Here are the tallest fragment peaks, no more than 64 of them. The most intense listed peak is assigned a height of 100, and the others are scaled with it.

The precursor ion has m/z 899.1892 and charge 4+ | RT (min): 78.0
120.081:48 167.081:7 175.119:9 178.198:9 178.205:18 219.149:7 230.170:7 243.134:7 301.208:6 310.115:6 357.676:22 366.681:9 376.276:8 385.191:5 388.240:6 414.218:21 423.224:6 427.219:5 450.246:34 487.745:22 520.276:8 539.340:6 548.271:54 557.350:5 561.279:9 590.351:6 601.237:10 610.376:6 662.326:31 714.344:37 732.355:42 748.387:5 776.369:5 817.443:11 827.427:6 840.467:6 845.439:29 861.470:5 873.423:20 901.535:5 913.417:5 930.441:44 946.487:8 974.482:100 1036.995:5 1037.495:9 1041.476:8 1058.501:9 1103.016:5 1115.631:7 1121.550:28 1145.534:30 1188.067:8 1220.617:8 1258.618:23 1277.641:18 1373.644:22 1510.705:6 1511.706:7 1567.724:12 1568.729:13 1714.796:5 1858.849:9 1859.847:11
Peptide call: (+229.16)-ASC(+57.02)PSLEFVGLMTIGSFGHDLSQGPNPDFQR
How sure: near certain, 99%
Formula: C155[13C]4H242N41[15N]O49S2
Intensity explained: 77%
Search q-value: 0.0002
Protein: Pyridoxal phosphate homeostasis protein (Plpbp, Q9Z2Y8)
Species: Mus musculus
Residues the ladder does not order: P4-S5, L11-M12, T13-I14, G15-S16, P27-D28, F29-Q30
Ions assigned: 120.081 immonium F, 175.119 y_1, 230.170 cleaved tag, 243.134 int(LE), 301.208 b_1, 310.115 int(GHD), 388.240 b_2, 427.219 int(PSLE), 450.246 y_3, 520.276 a_3, 548.271 b_3, 662.326 y_5, 714.344 b_5-H2O, 732.355 b_5, 776.369 y_6, 817.443 a_6, 827.427 b_6-H2O, 845.439 b_6, 873.423 y_7, 913.417 y_8-NH3, 930.441 y_8, 946.487 a_7, 974.482 b_7, 1036.995 y_19++, 1037.495 y_19++ M+1, 1041.476 y_9-NH3, 1058.501 y_9, 1121.550 b_8, 1145.534 y_10, 1220.617 b_9, 1258.618 y_11, 1277.641 b_10, 1373.644 y_12, 1510.705 y_13, 1511.706 y_13 M+1, 1567.724 y_14, 1568.729 y_14 M+1, 1714.796 y_15, 1858.849 y_17, 1859.847 y_17 M+1

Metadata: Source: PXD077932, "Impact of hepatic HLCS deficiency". Organism of origin: Mus musculus. Sample details: run type: fraction series; material: liver; genotype: Hlcs floxed; time: 24 h fasted; tmt mix: eGFP-injected control and iCre-injected Hlcs liver knockout; fraction: 10. Proteins were digested with trypsin. The spectra come from Orbitrap Fusion Lumos, and fragmentation was by HCD.